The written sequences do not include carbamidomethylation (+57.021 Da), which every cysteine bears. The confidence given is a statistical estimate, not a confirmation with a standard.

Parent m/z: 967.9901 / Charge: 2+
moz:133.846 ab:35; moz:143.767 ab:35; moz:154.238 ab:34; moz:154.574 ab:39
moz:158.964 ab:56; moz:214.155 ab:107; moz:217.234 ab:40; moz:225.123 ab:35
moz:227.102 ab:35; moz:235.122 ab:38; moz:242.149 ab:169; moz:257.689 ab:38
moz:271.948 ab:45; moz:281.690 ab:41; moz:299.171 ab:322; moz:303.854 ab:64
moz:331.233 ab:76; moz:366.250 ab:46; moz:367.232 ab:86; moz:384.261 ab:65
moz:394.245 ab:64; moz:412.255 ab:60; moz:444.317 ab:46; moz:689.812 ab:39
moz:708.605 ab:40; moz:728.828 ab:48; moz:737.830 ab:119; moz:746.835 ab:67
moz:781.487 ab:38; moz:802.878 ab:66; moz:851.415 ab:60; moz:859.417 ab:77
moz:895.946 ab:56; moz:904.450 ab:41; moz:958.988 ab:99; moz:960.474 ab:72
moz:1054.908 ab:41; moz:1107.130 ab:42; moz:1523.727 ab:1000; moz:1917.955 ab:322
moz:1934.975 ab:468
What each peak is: 384.261 (a4); 394.245 (b4-H2O); 412.255 (b4); 859.417 (y8-NH3); 958.988 (precursor-H2O++); 1523.727 (y13); 1934.975 (precursor)
Likeliest peptide: NVVVDEQFKLSMNQGAR (about even)
Observed mass: 1933.966 Da

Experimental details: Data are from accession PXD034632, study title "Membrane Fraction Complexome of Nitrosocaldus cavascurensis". The sample derives from Candidatus Nitrosocaldus cavascurensis. The study investigates the subunit composition of the archaeal ammonia monooxygenase (AMO) complex using blue-native PAGE complexome profiling of membrane protein complexes. This dataset covers the thermophilic ammonia-oxidizing archaeon Nitrosocaldus cavascurensis, grown as a bioreactor batch culture; selected gel bands from one membrane preparation were analysed by mass spectrometry. Digestion enzyme: trypsin. Measurements were performed with Q Exactive HF as the instrument. Fragment peaks have been charge-reduced to 1+ wherever their charge could be determined.